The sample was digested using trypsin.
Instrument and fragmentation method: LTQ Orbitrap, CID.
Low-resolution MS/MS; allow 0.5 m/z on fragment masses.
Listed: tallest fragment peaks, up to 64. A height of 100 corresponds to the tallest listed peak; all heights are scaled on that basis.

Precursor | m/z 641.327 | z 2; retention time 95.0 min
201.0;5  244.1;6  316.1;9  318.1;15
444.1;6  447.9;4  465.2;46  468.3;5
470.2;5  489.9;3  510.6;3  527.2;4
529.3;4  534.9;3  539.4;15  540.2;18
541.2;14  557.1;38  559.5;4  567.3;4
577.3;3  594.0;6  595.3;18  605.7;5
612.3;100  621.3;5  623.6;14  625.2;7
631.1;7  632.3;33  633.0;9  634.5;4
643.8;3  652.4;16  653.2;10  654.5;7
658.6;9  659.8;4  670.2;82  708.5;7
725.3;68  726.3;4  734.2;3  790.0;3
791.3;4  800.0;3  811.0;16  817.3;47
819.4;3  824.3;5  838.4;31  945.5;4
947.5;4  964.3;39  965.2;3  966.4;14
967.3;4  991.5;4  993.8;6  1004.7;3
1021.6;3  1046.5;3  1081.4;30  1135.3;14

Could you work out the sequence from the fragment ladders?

The 2+ precursor ion, m/z 641.327, has neutral mass 1280.639 Da.

We read the y series from the C-terminus, starting from water plus a proton (19.018):
y(n) 318.1: +299.1 = a gap that may be L/I + W (this step gives no order)
y(n) 465.2: +147.1 = F
y(n) 612.3: +147.1 = F
y(n) 725.3: +113.0 = L/I
y(n) 838.4: +113.1 = L/I
y(n) 966.4: +128.0 = K/Q
y(n) 1081.4: +115.0 = D
From the last y ion to the whole peptide (MH+): 200.2 = a gap that may be A + E, or L/I + S, or T + V (this step gives no order)

b series from the N-terminal end, starting value H+ (1.007):
b2 201.0: +200.0 = a gap that may be A + E, or L/I + S, or T + V (this step gives no order)
b3 316.1: +115.1 = D
b4 444.1: +128.0 = K/Q
b5 557.1: +113.0 = L/I
b6 670.2: +113.1 = L/I
b7 817.3: +147.1 = F
b8 964.3: +147.0 = F
b9 1021.6: +57.3 = G
b10 1135.3: +113.7 = N
The last b ion falls 128.3 short of MH+ minus water, which corresponds to K/Q

The steps fix [200.0 Da]D(K/Q)LLFFGN(K/Q), where a mass stands for residues that they leave open. Leu and Ile weigh the same, so both are written L.

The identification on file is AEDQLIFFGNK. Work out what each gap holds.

200.0 Da is AE, whose residues add up to 200.080.
Calculated mass 1280.640 Da; observed 1280.639 Da.

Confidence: 99%
Peak assignments:
y3 +GNK: 318.1
y4 +F: 465.2
y5 +F: 612.3
y6 +I: 725.3
y7 +L: 838.4
y8 +Q: 966.4
y9 +D: 1081.4
y10^2 +E: 605.7
b2 +AE: 201.0
b3 +D: 316.1
b4 +Q: 444.1
b5 +L: 557.1
b6 +I: 670.2
b7 +F: 817.3
b8 +F: 964.3
b9 +G: 1021.6
b10 +N: 1135.3
y2-17: 244.1
y5-17: 595.3
b5-18: 539.4
b5-17: 540.2
b6-18: 652.4
b8-17: 947.5
parent-18^2: 632.3
y6 iso1: 726.3
b8 iso1: 965.2
y8 iso1: 967.3